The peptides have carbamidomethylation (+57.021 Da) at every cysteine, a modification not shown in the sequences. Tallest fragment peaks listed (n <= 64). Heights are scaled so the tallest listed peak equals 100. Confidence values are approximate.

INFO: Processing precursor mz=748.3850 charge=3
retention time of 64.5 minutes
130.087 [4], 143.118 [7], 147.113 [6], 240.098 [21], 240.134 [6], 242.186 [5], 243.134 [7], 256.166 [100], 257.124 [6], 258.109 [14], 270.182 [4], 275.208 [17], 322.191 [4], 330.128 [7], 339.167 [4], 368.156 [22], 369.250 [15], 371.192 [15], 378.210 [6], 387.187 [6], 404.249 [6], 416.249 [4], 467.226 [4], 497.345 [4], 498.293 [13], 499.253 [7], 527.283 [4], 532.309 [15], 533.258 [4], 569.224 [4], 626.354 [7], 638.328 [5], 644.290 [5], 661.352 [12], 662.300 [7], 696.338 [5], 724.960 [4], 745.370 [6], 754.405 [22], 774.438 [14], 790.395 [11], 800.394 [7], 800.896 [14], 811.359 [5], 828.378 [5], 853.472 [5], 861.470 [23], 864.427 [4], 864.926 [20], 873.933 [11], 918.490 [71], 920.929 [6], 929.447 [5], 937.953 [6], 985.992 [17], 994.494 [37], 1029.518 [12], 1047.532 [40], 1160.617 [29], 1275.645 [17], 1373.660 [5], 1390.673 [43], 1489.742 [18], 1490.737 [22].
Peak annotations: 130.087 is y1-NH3, 147.113 is y1, 240.098 is int. EQ-H2O, 242.186 is int. K(fo)L-CO, 243.134 is int. LE, 256.166 is b2, 257.124 is int. QQ, 258.109 is int. EQ, 270.182 is int. K(fo)L, 275.208 is y2, 330.128 is int. VDD, 369.250 is b3, 371.192 is int. LEQ, 387.187 is int. LEGS, 404.249 is y3, 498.293 is b4, 499.253 is int. LEQQ, 527.283 is int. K(fo)LEQ, 532.309 is y4, 626.354 is b5, 638.328 is y11²⁺, 661.352 is y5, 745.370 is y13²⁺, 754.405 is b6, 774.438 is y6, 800.394 is y14-H2O²⁺, 800.896 is y14-NH3²⁺, 853.472 is b7, 861.470 is y7, 864.427 is y15-H2O²⁺, 864.926 is y15-NH3²⁺, 918.490 is y8, 929.447 is y16-NH3²⁺, 937.953 is y16²⁺, 985.992 is y17-NH3²⁺, 994.494 is y17²⁺, 1029.518 is y9-H2O, 1047.532 is y9, 1160.617 is y10, 1275.645 is y11, 1390.673 is y12, 1489.742 is y13, 1490.737 is y13 13C
Top candidate: VK(fo)LEQQVDDLEGSLEQEKK (45%); alternatively (fo)-VKLEQQVDDLEGSLEQEKK (40%)
Precursor neutral mass: 2242.133 Da

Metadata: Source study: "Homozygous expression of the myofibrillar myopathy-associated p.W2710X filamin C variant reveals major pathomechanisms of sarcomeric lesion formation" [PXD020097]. Species of origin: Mus musculus. Sample details: material: soleus muscle fiber sarcoplasm, laser-microdissected; extract: tryptic digest. Protease for the digest: trypsin. Instrument for these spectra: Q Exactive.